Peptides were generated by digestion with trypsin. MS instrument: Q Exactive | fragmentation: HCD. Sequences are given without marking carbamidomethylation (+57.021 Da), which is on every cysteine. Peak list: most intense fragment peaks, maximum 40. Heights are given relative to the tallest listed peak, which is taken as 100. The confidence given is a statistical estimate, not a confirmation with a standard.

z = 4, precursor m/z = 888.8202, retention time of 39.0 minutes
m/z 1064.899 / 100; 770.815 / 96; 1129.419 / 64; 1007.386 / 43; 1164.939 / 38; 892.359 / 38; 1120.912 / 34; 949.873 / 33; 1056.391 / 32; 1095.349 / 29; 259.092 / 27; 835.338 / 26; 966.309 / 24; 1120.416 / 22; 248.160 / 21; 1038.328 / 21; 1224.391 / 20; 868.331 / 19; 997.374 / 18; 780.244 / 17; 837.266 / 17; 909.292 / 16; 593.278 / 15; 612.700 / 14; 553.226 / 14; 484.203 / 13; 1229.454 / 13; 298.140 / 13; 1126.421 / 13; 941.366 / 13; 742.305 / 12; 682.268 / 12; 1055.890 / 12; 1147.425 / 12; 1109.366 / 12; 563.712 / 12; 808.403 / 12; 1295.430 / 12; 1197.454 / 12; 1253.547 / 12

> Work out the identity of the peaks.
248.160: y(2) +TK, 593.278: y(5) +SEE, 808.403: y(7) +SK, 1253.547: y(11), 742.305: y(13)^2 +DD, 770.815: y(14)^2 +G, 835.338: y(15)^2 +E, 892.359: y(16)^2 +N, 949.873: y(17)^2 +D, 1007.386: y(18)^2 +D, 1064.899: y(19)^2 +D, 1129.419: y(20)^2 +E, 1164.939: y(21)^2 +A, 1229.454: y(22)^2 +E, 484.203: b(5), 837.266: b(8) +S[Phospho]DA, 966.309: b(9) +E, 1095.349: b(10) +E, 1224.391: b(11) +E, 1295.430: b(12) +A, 941.366: y(17)-NH3^2, 1055.890: y(19)-H2O^2, 1056.391: y(19)-NH3^2, 1120.416: y(20)-H2O^2, 1120.912: y(20)-NH3^2, 553.226: b(6)-H3PO4, 868.331: b(9)-H3PO4, 997.374: b(10)-H3PO4, 1126.421: b(11)-H3PO4, 1197.454: b(12)-H3PO4, 259.092: internal-EE, 298.140: internal-PAE

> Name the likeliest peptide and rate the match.
#1 DAPAES[Phospho]DAEEEAEDDDNEGDDSDNESKSEETK 0.99